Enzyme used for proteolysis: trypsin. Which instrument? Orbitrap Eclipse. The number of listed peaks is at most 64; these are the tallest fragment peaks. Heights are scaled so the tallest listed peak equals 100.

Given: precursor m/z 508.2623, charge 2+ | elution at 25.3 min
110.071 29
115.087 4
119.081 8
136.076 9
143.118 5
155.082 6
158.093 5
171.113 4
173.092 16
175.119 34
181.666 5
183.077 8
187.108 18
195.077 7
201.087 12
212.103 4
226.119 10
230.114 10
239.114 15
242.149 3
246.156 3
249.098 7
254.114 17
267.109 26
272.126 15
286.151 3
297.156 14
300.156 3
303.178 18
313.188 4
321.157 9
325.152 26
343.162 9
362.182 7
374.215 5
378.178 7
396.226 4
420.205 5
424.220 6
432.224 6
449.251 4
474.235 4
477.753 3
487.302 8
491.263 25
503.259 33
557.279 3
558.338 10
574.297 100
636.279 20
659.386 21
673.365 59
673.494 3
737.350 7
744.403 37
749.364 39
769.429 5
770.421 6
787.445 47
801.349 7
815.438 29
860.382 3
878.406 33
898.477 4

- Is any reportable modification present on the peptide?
  No modification to report.

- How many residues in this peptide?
  Its length is 10 residues.

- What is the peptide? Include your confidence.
  EAAAVAAEQR (confident, 99%)

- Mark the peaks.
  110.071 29 unknown
115.087 4 unknown
119.081 8 unknown
136.076 9 unknown
143.118 5 internal-AV-CO
155.082 6 unknown
158.093 5 y1-NH3+
171.113 4 internal-AV
173.092 16 a2+
175.119 34 y1+
181.666 5 unknown
183.077 8 b2-H2O+
187.108 18 unknown
195.077 7 unknown
201.087 12 b2+
212.103 4 unknown
226.119 10 unknown
230.114 10 unknown
239.114 15 unknown
242.149 3 internal-AAV
246.156 3 unknown
249.098 7 unknown
254.114 17 b3-H2O+
267.109 26 unknown
272.126 15 b3+
286.151 3 y2-NH3+
297.156 14 unknown
300.156 3 unknown
303.178 18 y2+
313.188 4 internal-AAAV
321.157 9 unknown
325.152 26 b4-H2O+
343.162 9 b4+
362.182 7 unknown
374.215 5 unknown
378.178 7 unknown
396.226 4 unknown
420.205 5 unknown
424.220 6 b5-H2O+
432.224 6 y3+
449.251 4 unknown
474.235 4 unknown
477.753 3 unknown
487.302 8 unknown
491.263 25 unknown
503.259 33 y4+
557.279 3 unknown
558.338 10 unknown
574.297 100 y5+
636.279 20 unknown
659.386 21 unknown
673.365 59 y6+
673.494 3 unknown
737.350 7 unknown
744.403 37 y7+
749.364 39 unknown
769.429 5 unknown
770.421 6 unknown
787.445 47 unknown
801.349 7 unknown
815.438 29 y8+
860.382 3 unknown
878.406 33 unknown
898.477 4 unknown
Probably co-isolated: TQQTAIQAR/2 at m/z 508.78, with 230.114 is b2+; 246.156 is y2+; 374.215 is y3+; 487.302 is y4+; 558.338 is y5+; 659.386 is y6+; 787.445 is y7+